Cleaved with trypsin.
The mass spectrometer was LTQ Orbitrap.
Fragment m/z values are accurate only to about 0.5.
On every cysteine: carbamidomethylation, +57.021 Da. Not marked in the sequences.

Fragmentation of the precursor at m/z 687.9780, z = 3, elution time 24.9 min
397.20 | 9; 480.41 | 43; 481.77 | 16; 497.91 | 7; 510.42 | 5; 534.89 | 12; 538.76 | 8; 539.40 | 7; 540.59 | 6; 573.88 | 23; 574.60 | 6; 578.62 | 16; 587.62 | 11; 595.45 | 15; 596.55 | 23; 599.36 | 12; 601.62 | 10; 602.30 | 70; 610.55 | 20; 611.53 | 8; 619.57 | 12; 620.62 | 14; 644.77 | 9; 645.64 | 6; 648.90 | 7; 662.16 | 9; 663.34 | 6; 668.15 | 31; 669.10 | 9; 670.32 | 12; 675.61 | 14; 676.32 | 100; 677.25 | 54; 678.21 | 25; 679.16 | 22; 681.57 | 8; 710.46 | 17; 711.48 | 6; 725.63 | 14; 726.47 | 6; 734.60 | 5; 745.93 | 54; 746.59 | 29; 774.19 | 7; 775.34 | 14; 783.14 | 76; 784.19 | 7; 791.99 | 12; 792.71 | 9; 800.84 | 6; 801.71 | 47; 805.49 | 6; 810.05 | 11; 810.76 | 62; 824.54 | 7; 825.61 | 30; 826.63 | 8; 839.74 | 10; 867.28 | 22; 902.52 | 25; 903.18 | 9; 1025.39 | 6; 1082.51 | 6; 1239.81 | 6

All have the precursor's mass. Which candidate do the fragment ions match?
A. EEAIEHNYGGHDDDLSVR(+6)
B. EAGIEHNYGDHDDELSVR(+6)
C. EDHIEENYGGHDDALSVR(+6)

EEAIEHNYGGHDDDLSVR(+6), choice A. Count the b and y ions that match: 18 for A, 5 for B and 4 for C.

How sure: near certain
Fragment assignments: 480.41 = y4 | 481.77 = y8²⁺ | 497.91 = y13³⁺ | 510.42 = y9²⁺ | 538.76 = y10²⁺ | 578.62 = y15³⁺ | 595.45 = y5 | 602.30 = y16³⁺ | 610.55 = b11-H2O²⁺ | 619.57 = b11²⁺ | 620.62 = y11²⁺ | 710.46 = y6 | 711.48 = y6 M+1 | 734.60 = b13²⁺ | 745.93 = y13²⁺ | 783.14 = b14-H2O²⁺ | 791.99 = b14²⁺ | 805.49 = b7-H2O | 810.76 = y14²⁺ | 825.61 = y7 | 826.63 = y7 M+1 | 867.28 = y15²⁺ | 902.52 = y16²⁺ | 1082.51 = b10-H2O | 1239.81 = y11